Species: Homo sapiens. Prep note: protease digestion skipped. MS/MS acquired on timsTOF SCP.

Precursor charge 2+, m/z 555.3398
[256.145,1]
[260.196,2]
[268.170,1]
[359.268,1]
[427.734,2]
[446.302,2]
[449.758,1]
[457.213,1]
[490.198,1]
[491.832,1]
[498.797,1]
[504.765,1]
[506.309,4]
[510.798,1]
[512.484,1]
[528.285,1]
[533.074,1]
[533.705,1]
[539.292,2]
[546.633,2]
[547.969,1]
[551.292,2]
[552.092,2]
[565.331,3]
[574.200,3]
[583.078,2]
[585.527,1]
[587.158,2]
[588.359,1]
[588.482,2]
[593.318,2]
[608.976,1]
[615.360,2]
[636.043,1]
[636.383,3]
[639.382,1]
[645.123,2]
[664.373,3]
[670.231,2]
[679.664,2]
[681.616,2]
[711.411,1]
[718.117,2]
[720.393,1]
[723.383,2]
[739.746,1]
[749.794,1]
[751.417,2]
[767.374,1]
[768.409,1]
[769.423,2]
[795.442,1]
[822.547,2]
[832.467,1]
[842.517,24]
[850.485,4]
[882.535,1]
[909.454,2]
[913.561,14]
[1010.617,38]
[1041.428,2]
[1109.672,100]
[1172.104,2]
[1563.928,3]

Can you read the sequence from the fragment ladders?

Precursor: m/z 555.3398; charge: 2+; neutral mass: 1108.665 Da.

y series | from C-terminus | start H2O + H+ (19.018):
y2 260.196: +241.178 = perhaps K + L/I (order unknown)
y3 359.268: +99.072 = V
y4 446.302: +87.034 = S
y ion 842.517: +396.215 = a gap (residues unknown)
y ion 913.561: +71.044 = A
y ion 1010.617: +97.056 = P
Spacing between the final y ion and MH+: 99.06 = V

b ladder (N-terminus first), start = proton (1.007):
b ion 268.170: +267.163 = a gap (residues unknown)
b ion 551.292: +283.122 = perhaps P + W (order unknown)
b ion 664.373: +113.081 = L/I
b ion 751.417: +87.044 = S
b ion 850.485: +99.068 = V
Whole peptide (MH+, less water) minus the last b ion: 241.18 = perhaps K + L/I (order unknown)

So far the sequence reads VPA(283.122 Da)LSV(241.178 Da), with masses in place of the unread parts. L stands for leucine or isoleucine, which have the same mass.

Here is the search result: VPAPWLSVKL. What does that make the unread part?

283.122: PW, 283.132 by calculation
241.178: KL, 241.179 by calculation
The peptide's calculated mass is 1108.664 Da.

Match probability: 0.99
Peak labels:
m/z 1109.672: p
m/z 1010.617: y_9
m/z 842.517: y_7
m/z 913.561: y_8
m/z 850.485: b_8
m/z 664.373: b_6
m/z 636.383: a_6
m/z 551.292: b_5
m/z 446.302: y_4
m/z 751.417: b_7
m/z 260.196: y_2
m/z 268.170: b_3
m/z 359.268: y_3
m/z 832.467: b_8-H2O